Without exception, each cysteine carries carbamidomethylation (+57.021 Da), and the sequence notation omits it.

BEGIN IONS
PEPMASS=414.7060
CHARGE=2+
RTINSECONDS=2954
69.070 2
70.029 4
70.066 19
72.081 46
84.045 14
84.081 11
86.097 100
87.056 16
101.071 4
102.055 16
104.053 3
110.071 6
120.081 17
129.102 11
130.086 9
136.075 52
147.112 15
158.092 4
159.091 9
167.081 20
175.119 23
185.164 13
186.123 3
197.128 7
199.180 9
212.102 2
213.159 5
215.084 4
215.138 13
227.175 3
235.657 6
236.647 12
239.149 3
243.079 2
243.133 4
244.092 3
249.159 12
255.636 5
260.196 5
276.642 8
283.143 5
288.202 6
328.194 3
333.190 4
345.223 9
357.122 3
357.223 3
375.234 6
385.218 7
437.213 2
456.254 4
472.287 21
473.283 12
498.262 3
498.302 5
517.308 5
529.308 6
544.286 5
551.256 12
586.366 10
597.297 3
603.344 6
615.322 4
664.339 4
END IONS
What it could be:
#1 [Gln->pyro-Glu]-QMNPSIR: 0.99
Formula: C34H57N11O11S
Calculated mass: 827.3960 Da
Mass error: +1.8 ppm
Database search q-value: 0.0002
Protein match: E1 ubiquitin-activating enzyme (uba1, A0A671UQN0)
Species: Sparus aurata
Residues the ladder does not order: Q1-M2
What each peak is: 175.119: y1; 288.202: y2; 375.234: y3; 472.287: y4; 236.647: y4²⁺; 243.079: b2; 357.122: b3; 158.092: y1-NH3; 357.223: y3-H2O; 84.045: a1; 215.084: a2; 70.066: Imm-P; 86.097: Imm-L/I; 87.056: Imm-N; 101.071: Imm-Q; 104.053: Imm-M

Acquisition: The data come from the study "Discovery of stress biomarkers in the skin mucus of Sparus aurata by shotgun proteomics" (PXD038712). Biological source: Sparus aurata. Recorded for this sample: material: skin mucus; treatment: hypoxia. The proteins had been digested by trypsin. Spectrometer: Q Exactive.